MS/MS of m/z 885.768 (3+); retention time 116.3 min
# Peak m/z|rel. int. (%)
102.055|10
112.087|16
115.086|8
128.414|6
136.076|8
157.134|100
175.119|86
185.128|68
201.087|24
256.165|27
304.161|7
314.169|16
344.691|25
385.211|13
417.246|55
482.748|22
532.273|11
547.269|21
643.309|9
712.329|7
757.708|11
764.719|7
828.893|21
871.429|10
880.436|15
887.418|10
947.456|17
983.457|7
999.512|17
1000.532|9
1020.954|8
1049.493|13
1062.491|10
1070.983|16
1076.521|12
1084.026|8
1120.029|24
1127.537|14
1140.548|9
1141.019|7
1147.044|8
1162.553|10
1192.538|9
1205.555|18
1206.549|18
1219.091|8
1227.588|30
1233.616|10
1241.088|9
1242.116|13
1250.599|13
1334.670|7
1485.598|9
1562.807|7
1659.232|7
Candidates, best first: {"ALAELTERDYATVEEFERDLER": "near certain, 99%"}
Mods: none
Molecular formula: C114H179N31O42
Theoretical neutral mass: 2654.2824 Da
Intensity explained: 76%
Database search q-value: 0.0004
Precursor neutral mass: 2654.282 Da
Stretches of unproven order: A1-L2, L5-D9, V13-E14, F16-E17
Ion assignments:
ion	m/z
y(1) +R	175.119
y(2) +E	304.161
y(3) +L	417.246
y(4) +D	532.273
y(5)^2 +R	344.691
y(7)^2 +FE	482.748
y(8)^2 +E	547.269
y(13)^2	828.893
b(2) +AL	185.128
b(3) +A	256.165
b(4) +E	385.211
b(9)	999.512
b(10) +Y	1162.553
b(11) +A	1233.616
b(12) +T	1334.670
b(19)^2	1120.029
b(21)^2 +LE	1241.088
y(7)-17	947.456
y(8)-17	1076.521
y(9)-17	1205.555
y(17)-17^2	1070.983
y(18)-17^2	1127.537
y(20)-17^2	1227.588
a(2)	157.134
int AE	201.087
int LAE	314.169
immonium E	102.055
immonium R-17	112.087
immonium Y	136.076
y(9)-17 iso1	1206.549

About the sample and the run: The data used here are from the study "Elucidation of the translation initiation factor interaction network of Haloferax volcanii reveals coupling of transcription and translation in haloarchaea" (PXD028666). Species of origin: Haloferax volcanii. Nickel-chelating Sepharose affinity eluates dialyzed, trypsin digested, C18 desalted; nanoLC on 50 cm C18 column, Orbitrap Velos Pro, data-dependent CID or HCD MS/MS; Proteome Discoverer SEQUEST search. Sample conditions: material: cytoplasmic extract, nickel affinity eluate; extract: His6-tag co-affinity isolation, tryptic digest. Proteins were digested with trypsin. Spectra were acquired by HCD fragmentation; the instrument was LTQ Orbitrap Velos.